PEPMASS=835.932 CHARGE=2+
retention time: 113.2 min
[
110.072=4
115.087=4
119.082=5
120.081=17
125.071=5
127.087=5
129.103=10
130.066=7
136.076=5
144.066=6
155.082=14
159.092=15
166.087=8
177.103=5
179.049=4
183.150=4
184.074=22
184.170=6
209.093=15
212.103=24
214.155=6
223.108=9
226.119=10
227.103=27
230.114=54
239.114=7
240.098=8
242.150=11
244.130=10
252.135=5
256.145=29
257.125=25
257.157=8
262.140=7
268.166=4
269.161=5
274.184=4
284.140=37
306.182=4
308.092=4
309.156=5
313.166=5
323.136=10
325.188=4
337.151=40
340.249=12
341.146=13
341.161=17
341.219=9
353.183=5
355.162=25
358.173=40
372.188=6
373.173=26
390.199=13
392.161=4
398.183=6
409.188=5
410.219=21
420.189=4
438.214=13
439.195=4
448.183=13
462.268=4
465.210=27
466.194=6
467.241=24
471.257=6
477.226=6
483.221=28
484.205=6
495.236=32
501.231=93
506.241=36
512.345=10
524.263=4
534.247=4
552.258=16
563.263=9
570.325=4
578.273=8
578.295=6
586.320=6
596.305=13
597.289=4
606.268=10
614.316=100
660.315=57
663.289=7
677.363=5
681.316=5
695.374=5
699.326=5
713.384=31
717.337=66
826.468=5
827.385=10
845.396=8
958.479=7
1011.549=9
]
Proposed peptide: [+42.0106]-TTQQIVLQGPGPWGF
ID confidence: 99%
Modified residues: acetylation on the N-terminus
Theoretical neutral mass: 1669.8464 Da
Backbone bonds with an ion: 13 of 14
Organism: Mus musculus
Labelled peaks:
mz,ion
166.087,y1
223.108,y2
409.188,y3
506.241,y4
563.263,y5
660.315,y6
717.337,y7
845.396,y8
958.479,y9
144.066,b1
373.173,b3
501.231,b4
614.316,b5
713.384,b6
826.468,b7
1011.549,b9
227.103,b2-H2O
355.162,b3-H2O
483.221,b4-H2O
484.205,b4-NH3
596.305,b5-H2O
597.289,b5-NH3
695.374,b6-H2O
586.320,a5
127.087,int GP-CO
155.082,int GP
212.103,int GPG
214.155,int QI-CO
230.114,int TQ
242.150,int QI
252.135,int PGP
256.145,int PW-CO
257.125,int QQ
284.140,int PW
309.156,int GPGP
341.161,int GPW
341.219,int QIV
358.173,int TQQ
398.183,int GPWG
438.214,int PGPW
471.257,int TQQI
495.236,int PGPWG
120.081,F immonium
159.092,W immonium

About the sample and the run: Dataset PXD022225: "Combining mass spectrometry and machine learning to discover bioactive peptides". The biological source of the sample is Mus musculus. Note that the peptides were measured with no protease digestion. Tandem mass spectra were obtained by HCD.